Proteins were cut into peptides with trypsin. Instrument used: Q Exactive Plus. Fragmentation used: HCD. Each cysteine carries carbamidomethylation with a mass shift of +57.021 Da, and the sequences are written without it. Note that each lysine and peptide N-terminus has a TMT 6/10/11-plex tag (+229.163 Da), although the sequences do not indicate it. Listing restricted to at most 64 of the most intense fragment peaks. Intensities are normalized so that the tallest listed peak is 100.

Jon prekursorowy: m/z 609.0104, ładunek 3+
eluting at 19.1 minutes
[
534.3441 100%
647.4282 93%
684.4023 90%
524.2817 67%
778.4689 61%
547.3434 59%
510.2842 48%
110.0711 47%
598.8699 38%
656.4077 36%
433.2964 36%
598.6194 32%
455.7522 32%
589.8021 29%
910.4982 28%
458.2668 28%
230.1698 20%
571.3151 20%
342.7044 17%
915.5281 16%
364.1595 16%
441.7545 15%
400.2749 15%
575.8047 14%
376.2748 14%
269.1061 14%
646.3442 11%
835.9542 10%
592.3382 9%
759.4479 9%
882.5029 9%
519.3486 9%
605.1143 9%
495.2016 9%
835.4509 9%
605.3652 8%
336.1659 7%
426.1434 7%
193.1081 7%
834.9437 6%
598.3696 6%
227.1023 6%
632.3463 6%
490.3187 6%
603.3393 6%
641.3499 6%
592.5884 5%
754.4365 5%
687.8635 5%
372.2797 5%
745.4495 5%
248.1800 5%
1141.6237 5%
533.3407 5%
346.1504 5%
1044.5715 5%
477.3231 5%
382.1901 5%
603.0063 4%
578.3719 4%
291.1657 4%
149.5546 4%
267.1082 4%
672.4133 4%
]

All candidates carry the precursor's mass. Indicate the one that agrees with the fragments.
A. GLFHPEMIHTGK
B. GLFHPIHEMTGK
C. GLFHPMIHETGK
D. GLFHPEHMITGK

Candidate D.

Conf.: 0.99
Interpreted peaks: 110.0711 (immonium H); 227.1023 (internal PE); 230.1698 (cleaved tag); 267.1082 (internal EH); 269.1061 (internal HM); 342.7044 (b(4)^2+); 346.1504 (internal HPE-H2O); 364.1595 (internal HPE); 372.2797 (a(2)); 376.2748 (y(1)); 382.1901 (internal FHP); 400.2749 (b(2)); 433.2964 (y(2)); 455.7522 (b(6)^2+); 458.2668 (y(6)^2+); 495.2016 (internal PEHM); 519.3486 (a(3)); 524.2817 (b(7)^2+); 534.3441 (y(3)); 547.3434 (b(3)); 571.3151 (y(8)^2+); 589.8021 (b(8)^2+); 603.0063 (precursor-H2O^3+); 603.3393 (precursor-NH3^3+); 646.3442 (b(9)^2+); 647.4282 (y(4)); 656.4077 (a(4)); 684.4023 (b(4)); 687.8635 (b(10)-H2O^2+); 778.4689 (y(5)); 882.5029 (a(6)); 910.4982 (b(6)); 915.5281 (y(6)); 1044.5715 (y(7)); 1141.6237 (y(8))